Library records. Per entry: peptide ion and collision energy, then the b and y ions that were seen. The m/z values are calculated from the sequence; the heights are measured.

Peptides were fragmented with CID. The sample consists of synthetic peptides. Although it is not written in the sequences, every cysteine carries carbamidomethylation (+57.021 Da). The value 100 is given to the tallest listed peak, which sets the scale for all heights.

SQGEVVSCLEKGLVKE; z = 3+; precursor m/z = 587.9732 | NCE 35
188.116:1 <y3²⁺>
216.098:4 <b2>
273.119:1 <b3>
273.168:1 <y5²⁺>
276.155:1 <y2>
337.216:1 <y6²⁺>
375.224:1 <y3>
401.737:1 <y7²⁺>
402.162:1 <b4>
458.279:1 <y8²⁺>
488.308:1 <y4>
501.230:1 <b5>
538.294:1 <y9²⁺>
545.329:1 <y5>
581.810:1 <y10²⁺>
600.299:1 <b6>
609.295:1 <b11²⁺>
631.345:11 <y11²⁺>
637.806:1 <b12²⁺>
673.424:1 <y6>
680.879:13 <y12²⁺>
687.331:1 <b7>
694.348:1 <b13²⁺>
743.882:18 <b14²⁺>
745.400:8 <y13²⁺>
773.911:100 <y14²⁺>
802.467:1 <y7>
807.930:11 <b15²⁺>
837.940:1 <y15²⁺>
847.361:1 <b8>
915.551:1 <y8>
960.445:1 <b9>
1075.582:1 <y9>
1089.488:1 <b10>
1162.614:1 <y10>
1217.583:1 <b11>
1261.682:1 <y11>
1274.604:1 <b12>
1360.750:1 <y12>
1387.689:1 <b13>
1486.757:1 <b14>
1489.793:1 <y13>

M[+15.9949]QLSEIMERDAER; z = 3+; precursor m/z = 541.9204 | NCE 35
175.119:4 <y1>
188.103:1 <y3²⁺>
276.101:11 <b2>
304.162:1 <y2>
323.667:4 <y5²⁺>
375.199:5 <y3>
388.188:3 <y6²⁺>
389.185:12 <b3>
453.709:12 <y7²⁺>
476.217:6 <b4>
490.226:3 <y4>
510.251:55 <y8²⁺>
574.772:8 <y9²⁺>
605.260:2 <b5>
618.288:80 <y10²⁺>
625.281:10 <b10²⁺>
646.327:19 <y5>
660.800:3 <b11²⁺>
674.830:100 <y11²⁺>
718.344:2 <b6>
725.321:8 <b12²⁺>
738.859:13 <y12²⁺>
775.369:1 <y6>
849.384:1 <b7>
906.410:1 <y7>
978.427:1 <b8>

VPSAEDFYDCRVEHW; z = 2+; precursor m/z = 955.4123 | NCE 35
284.160:1 <b3>
342.156:8 <y2>
355.198:1 <b4>
471.199:2 <y3>
484.240:4 <b5>
501.217:2 <y7²⁺>
570.267:3 <y4>
599.267:14 <b6>
656.282:5 <y9²⁺>
713.796:4 <y10²⁺>
720.317:2 <b12²⁺>
726.368:6 <y5>
746.336:6 <b7>
778.317:3 <y11²⁺>
784.838:6 <b13²⁺>
813.836:8 <y12²⁺>
853.367:100 <b14²⁺>
857.352:36 <y13²⁺>
886.399:58 <y6>
905.878:58 <y14²⁺>
909.399:6 <b8>
1001.426:16 <y7>
1024.426:29 <b9>
1164.489:16 <y8>
1184.456:1 <b10>
1311.557:27 <y9>
1340.558:5 <b11>
1426.584:11 <y10>
1439.626:7 <b12>
1555.627:5 <y11>
1568.669:22 <b13>
1626.664:2 <y12>
1705.728:1 <b14>
1713.696:5 <y13>
1810.749:1 <y14>

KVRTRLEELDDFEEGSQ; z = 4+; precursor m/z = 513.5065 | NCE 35
147.076:3 <y1>
228.171:1 <b2>
234.108:4 <y2>
243.163:1 <b4²⁺>
252.173:1 <b6³⁺>
291.130:5 <y3>
295.187:1 <b7³⁺>
321.214:1 <b5²⁺>
338.201:1 <b8³⁺>
375.896:3 <b9³⁺>
377.756:1 <b6²⁺>
384.272:5 <b3>
414.238:12 <b10³⁺>
420.173:17 <y4>
442.277:2 <b7²⁺>
452.581:40 <b11³⁺>
485.319:3 <b4>
501.604:77 <b12³⁺>
544.618:100 <b13³⁺>
549.215:22 <y5>
563.341:5 <b9²⁺>
608.618:1 <y15³⁺>
620.854:26 <b10²⁺>
635.650:64 <b16³⁺>
641.421:11 <b5>
641.641:11 <y16³⁺>
678.367:99 <b11²⁺>
696.284:10 <y6>
751.902:32 <b12²⁺>
754.505:1 <b6>
783.850:1 <y13²⁺>
811.310:1 <y7>
816.423:10 <b13²⁺>
834.373:1 <y14²⁺>
880.944:2 <b14²⁺>
883.547:1 <b7>
909.455:5 <b15²⁺>
912.424:1 <y15²⁺>
926.337:1 <y8>
961.958:1 <y16²⁺>

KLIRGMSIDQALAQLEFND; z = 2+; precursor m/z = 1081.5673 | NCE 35
355.270:1 <b3>
395.156:4 <y3>
507.792:1 <b9²⁺>
511.371:6 <b4>
524.199:3 <y4>
568.393:2 <b5>
607.340:2 <b11²⁺>
637.283:7 <y5>
663.882:3 <b12²⁺>
699.400:14 <b13²⁺>
699.433:14 <b6>
763.430:16 <b14²⁺>
765.341:10 <y6>
786.465:4 <b7>
819.972:21 <b15²⁺>
836.378:12 <y7>
884.493:56 <b16²⁺>
899.549:19 <b8>
904.436:1 <y16²⁺>
949.463:20 <y8>
958.027:41 <b17²⁺>
960.978:2 <y17²⁺>
1014.576:100 <b9>
1015.049:100 <b18²⁺>
1017.520:5 <y18²⁺>
1020.500:4 <y9>
1142.635:16 <b10>
1148.558:15 <y10>
1213.672:23 <b11>
1263.585:2 <y11>
1326.756:49 <b12>
1376.669:1 <y12>
1397.793:42 <b13>
1463.701:1 <y13>
1525.852:28 <b14>
1594.742:1 <y14>
1638.936:12 <b15>
1651.763:1 <y15>
1767.979:5 <b16>
1807.864:2 <y16>
1915.047:1 <b17>
1920.948:1 <y17>

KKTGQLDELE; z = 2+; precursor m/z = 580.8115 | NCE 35
257.197:7 <b2>
261.145:20 <y2>
272.166:1 <b5²⁺>
328.708:1 <b6²⁺>
358.245:14 <b3>
386.222:11 <b7²⁺>
390.187:6 <y3>
415.266:4 <b4>
450.743:15 <b8²⁺>
505.214:4 <y4>
507.285:100 <b9²⁺>
516.764:12 <y9²⁺>
543.325:17 <b5>
618.298:5 <y5>
656.409:32 <b6>
746.357:1 <y6>
771.436:70 <b7>
803.378:4 <y7>
900.479:45 <b8>
904.426:11 <y8>
1013.563:27 <b9>
1032.521:15 <y9>

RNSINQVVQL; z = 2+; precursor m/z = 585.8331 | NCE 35
260.160:34 <y2>
271.151:2 <b2>
293.159:1 <b5²⁺>
357.188:2 <b6²⁺>
358.183:2 <b3>
359.229:17 <y3>
406.722:19 <b7²⁺>
456.257:53 <b8²⁺>
458.297:8 <y4>
471.267:14 <b4>
520.286:100 <b9²⁺>
700.399:7 <y6>
713.369:13 <b6>
812.437:46 <b7>
813.483:13 <y7>
900.515:3 <y8>
911.506:98 <b8>
1014.558:1 <y9>
1039.564:1 <b9>

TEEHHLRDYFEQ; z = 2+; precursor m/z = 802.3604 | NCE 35
231.098:1 <b2>
276.119:2 <y2>
360.140:1 <b3>
374.175:1 <b6²⁺>
423.187:2 <y3>
429.193:1 <y6²⁺>
452.225:1 <b7²⁺>
497.199:6 <b4>
509.739:7 <b8²⁺>
554.265:3 <y8²⁺>
586.251:5 <y4>
591.270:11 <b9²⁺>
622.794:18 <y9²⁺>
634.258:9 <b5>
664.805:23 <b10²⁺>
687.315:14 <y10²⁺>
701.278:1 <y5>
729.326:100 <b11²⁺>
747.342:10 <b6>
751.837:1 <y11²⁺>
857.379:20 <y6>
903.443:7 <b7>
970.463:23 <y7>
1018.470:19 <b8>
1107.522:26 <y8>
1181.533:11 <b9>
1244.581:3 <y9>
1328.602:10 <b10>
1373.623:1 <y10>
1457.644:7 <b11>
1502.666:1 <y11>